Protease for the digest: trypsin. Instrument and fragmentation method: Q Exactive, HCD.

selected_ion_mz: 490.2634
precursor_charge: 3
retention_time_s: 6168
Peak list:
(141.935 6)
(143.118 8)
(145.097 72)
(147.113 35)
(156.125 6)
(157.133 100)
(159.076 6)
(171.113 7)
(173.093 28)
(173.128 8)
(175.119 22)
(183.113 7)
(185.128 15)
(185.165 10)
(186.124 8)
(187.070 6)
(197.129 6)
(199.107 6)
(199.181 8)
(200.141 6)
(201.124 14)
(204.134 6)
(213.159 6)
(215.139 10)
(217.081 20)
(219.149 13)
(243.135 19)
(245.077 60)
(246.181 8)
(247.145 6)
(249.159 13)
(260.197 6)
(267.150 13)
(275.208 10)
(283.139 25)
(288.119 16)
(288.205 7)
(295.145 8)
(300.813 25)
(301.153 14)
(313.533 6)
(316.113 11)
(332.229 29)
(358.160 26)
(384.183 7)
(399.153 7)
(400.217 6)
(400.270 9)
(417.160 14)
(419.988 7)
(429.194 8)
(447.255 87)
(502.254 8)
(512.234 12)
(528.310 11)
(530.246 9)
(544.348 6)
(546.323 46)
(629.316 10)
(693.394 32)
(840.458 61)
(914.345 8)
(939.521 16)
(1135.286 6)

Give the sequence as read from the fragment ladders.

The 3+ precursor at m/z 490.2634 corresponds to a neutral mass of 1467.768 Da.

Stepping through the y ions from the C-terminus, beginning from water plus a proton (19.018):
y1 147.113: +128.095 = K
y2 275.208: +128.095 = K
y3 332.229: +57.021 = G
y4 447.255: +115.026 = possibly D
y5 546.323: +99.068 = V
y6 693.394: +147.071 = F
y7 840.458: +147.064 = F
y8 939.521: +99.063 = V
End of the y ladder to MH+: 529.25 = an unresolved gap

Series: b; read from: N-terminus; start: a proton (1.007):
b2 173.093: +172.086 = tentatively A + T, order unknown
b3 288.119: +115.026 = D
b4 417.160: +129.041 = E
b5 530.246: +113.086 = L/I
b6 629.316: +99.070 = V

These singly charged ions give only part of the sequence: [gap 172.086]DELVFFV[gap 115.026]GKK. Mass does not tell L from I, so L stands for either.

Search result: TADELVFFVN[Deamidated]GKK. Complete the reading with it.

- TA: calculated 172.085, observed 172.086
- N[Deamidated]: calculated 115.027, observed 115.026
Calculated mass 1467.761 Da; observed 1467.768 Da.

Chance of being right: 99%
Fragment assignments:
  147.113 y1
  275.208 y2
  332.229 y3
  447.255 y4
  546.323 y5
  693.394 y6
  840.458 y7
  939.521 y8
  173.093 b2
  288.119 b3
  417.160 b4
  530.246 b5
  629.316 b6
  399.153 b4-H2O
  512.234 b5-H2O
  145.097 a2
  502.254 a5
  159.076 int(AD-CO)
  185.165 int(LV-CO)
  186.124 int(GK)
  187.070 int(AD)
  213.159 int(LV)
  215.139 int(EL-CO)
  217.081 int(DE-CO)
  219.149 int(VF-CO)
  243.135 int(EL)
  245.077 int(DE)
  247.145 int(VF)
  267.150 int(FF-CO)
  295.145 int(FF)
  301.153 int(N[Deamidated]GK)
  316.113 int(ADE)
  358.160 int(DEL)
  400.217 int(VN[Deamidated]GK)